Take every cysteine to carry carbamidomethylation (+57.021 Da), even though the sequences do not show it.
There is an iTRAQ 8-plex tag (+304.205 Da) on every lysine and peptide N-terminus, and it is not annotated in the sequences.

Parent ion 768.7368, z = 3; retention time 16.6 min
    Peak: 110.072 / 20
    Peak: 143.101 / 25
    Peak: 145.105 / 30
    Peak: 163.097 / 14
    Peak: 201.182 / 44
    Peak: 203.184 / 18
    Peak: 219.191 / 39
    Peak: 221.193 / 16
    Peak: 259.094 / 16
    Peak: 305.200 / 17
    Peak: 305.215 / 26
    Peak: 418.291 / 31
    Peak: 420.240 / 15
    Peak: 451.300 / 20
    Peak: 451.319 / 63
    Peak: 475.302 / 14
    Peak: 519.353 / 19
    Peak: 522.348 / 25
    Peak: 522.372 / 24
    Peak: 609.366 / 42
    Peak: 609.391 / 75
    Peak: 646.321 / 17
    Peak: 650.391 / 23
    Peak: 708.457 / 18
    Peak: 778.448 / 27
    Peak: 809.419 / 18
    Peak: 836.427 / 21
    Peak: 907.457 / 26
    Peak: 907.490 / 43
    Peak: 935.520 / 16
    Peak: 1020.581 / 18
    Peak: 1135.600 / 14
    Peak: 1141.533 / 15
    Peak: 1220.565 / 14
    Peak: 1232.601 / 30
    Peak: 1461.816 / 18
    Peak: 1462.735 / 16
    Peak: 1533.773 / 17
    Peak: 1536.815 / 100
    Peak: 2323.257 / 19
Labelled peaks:
451.319 y1+
522.348 y2+
609.391 y3+
305.200 y3++
708.457 y4+
418.291 b1+
519.353 b2+
650.391 b3+
778.448 b4+
907.490 b5+
1020.581 b6+
1135.600 b7+
1232.601 b8-NH3+
305.215 tag ion
Sequence: LTMQEIDNSN[Deamidated]GSVSAK as its M+1 isotope
Confidence: toss-up, 55%
Other candidates: LTMQEIDN[Deamidated]SN[Deamidated]GSVSAK [long shot, 25%]; LTMQEIDN[Deamidated]SNGSVSAK as its M+1 isotope [long shot, 10%]
Observed mass: 2303.189 Da (M+1 peak)

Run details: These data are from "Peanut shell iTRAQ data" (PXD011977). The sample comes from Arachis hypogaea. Recorded for this sample: run type: fraction series; material: shell; extract: high-pH reversed-phase peptide fraction; itraq channels: mixed treatment conditions. Peptides were produced with trypsin as the protease. Spectra from TripleTOF 5600.